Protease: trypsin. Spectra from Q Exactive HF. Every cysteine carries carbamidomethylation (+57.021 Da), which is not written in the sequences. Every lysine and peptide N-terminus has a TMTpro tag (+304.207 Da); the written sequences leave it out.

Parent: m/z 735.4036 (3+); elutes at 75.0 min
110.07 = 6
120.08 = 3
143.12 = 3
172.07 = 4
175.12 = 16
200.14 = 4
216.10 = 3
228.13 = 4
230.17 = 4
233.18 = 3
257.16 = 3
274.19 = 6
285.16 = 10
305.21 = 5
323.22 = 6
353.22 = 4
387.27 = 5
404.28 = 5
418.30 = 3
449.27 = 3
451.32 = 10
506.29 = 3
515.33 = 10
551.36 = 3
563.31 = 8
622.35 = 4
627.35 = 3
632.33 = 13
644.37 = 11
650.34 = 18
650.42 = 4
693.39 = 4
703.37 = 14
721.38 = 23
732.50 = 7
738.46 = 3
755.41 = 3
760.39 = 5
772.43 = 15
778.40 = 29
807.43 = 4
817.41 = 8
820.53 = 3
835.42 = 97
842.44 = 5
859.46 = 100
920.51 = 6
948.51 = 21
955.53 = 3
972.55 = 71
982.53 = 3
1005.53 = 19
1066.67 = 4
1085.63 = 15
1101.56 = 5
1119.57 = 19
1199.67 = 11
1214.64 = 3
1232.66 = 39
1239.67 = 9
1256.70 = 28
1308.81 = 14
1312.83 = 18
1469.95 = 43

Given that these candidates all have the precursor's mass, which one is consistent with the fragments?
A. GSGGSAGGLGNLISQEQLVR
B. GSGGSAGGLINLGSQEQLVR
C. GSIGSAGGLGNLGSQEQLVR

Candidate A. b and y ions with a match: 22 for A, 16 for B and 8 for C.

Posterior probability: 99%
Identified fragments: y1 (175.12) | y2 (274.19) | y3 (387.27) | y4 (515.33) | y5 (644.37) | y6 (772.43) | y7 (859.46) | y8 (972.55) | y9 (1085.63) | y10 (1199.67) | y11 (1256.70) | b2 (449.27) | b3 (506.29) | b4 (563.31) | b5 (650.34) | b6 (721.38) | b7 (778.40) | b8 (835.42) | b9 (948.51) | b10 (1005.53) | b11 (1119.57) | b12 (1232.66) | y2-NH3 (257.16) | y6-NH3 (755.41) | y7-NH3 (842.44) | y8-NH3 (955.53) | y11-NH3 (1239.67) | b5-H2O (632.33) | b6-H2O (703.37) | b7-H2O (760.39) | b8-H2O (817.41) | b11-H2O (1101.56) | b12-H2O (1214.64) | a5 (622.35) | a6 (693.39) | a8 (807.43) | a9 (920.51) | int(GN) (172.07) | int(NL-CO) (200.14) | int(SQ) (216.10) | int(NL) (228.13) | int(LGN) (285.16) | intact tag (305.21)